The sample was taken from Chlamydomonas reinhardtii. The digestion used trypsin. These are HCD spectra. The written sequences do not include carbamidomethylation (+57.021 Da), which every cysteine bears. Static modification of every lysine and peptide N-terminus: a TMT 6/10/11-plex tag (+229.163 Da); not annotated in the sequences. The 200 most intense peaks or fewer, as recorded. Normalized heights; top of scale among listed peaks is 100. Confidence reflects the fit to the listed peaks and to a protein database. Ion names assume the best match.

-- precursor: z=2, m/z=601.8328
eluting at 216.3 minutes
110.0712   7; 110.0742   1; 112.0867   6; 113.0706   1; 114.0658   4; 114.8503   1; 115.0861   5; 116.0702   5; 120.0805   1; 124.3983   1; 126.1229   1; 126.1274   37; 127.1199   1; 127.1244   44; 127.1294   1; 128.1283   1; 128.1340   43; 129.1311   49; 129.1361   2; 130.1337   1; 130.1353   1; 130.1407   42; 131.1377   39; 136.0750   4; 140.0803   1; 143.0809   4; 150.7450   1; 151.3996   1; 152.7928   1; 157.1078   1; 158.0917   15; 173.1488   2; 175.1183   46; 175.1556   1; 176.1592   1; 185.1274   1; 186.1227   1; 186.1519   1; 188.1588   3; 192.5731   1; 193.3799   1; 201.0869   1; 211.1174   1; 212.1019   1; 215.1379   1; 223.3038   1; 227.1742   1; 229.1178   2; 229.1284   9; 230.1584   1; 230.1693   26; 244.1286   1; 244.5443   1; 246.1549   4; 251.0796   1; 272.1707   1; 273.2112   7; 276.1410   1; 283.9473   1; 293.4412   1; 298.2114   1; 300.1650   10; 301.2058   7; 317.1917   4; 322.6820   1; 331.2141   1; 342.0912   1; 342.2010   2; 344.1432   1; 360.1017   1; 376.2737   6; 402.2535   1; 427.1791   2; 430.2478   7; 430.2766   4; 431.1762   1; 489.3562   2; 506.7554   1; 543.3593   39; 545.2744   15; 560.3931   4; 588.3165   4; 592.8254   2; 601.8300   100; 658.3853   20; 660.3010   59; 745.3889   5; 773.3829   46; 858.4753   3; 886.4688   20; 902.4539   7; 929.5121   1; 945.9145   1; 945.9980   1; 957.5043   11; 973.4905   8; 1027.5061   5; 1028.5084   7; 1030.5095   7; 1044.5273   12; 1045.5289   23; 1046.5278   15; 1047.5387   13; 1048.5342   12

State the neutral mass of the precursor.
1201.651 Da, obtained as 2 × (m/z − 1.00728).

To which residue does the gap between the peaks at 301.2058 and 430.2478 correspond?
Observed difference: 129.0420. Matching residue: glutamate (E). Residue mass: 129.0426.

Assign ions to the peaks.
imm. R-NH3 112.0867, int. AA-CO 115.0861, reporter ion 126.1229, reporter ion 126.1274, reporter ion 127.1199, reporter ion 127.1244, reporter ion 127.1294, reporter ion 128.1283, reporter ion 128.1340, reporter ion 129.1311, reporter ion 129.1361, reporter ion 130.1337, reporter ion 130.1353, reporter ion 130.1407, reporter ion 131.1377, int. AA 143.0809, y1-H2O 157.1078, y1-NH3 158.0917, y1 175.1183, int. LA 185.1274, int. LL 227.1742, int. DL 229.1178, y2-NH3 229.1284, tag ion 230.1693, y2 246.1549, a1 273.2112, int. LLA 298.2114, y3-NH3 300.1650, b1 301.2058, y3 317.1917, int. EDD-H2O 342.0912, int. DLL 342.2010, int. DDL 344.1432, int. EDD 360.1017, a2 402.2535, b2 430.2478, y4 430.2766, y5 543.3593, b3 545.2744, precursor-H2O 2+ 592.8254, precursor 2+ 601.8300, y6 658.3853, b4 660.3010, a5 745.3889, b5 773.3829, a6 858.4753, b6 886.4688, y8 902.4539, a7 929.5121, b7 957.5043

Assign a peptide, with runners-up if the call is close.
AEDDLLAAR
Reliability: very strong, 99%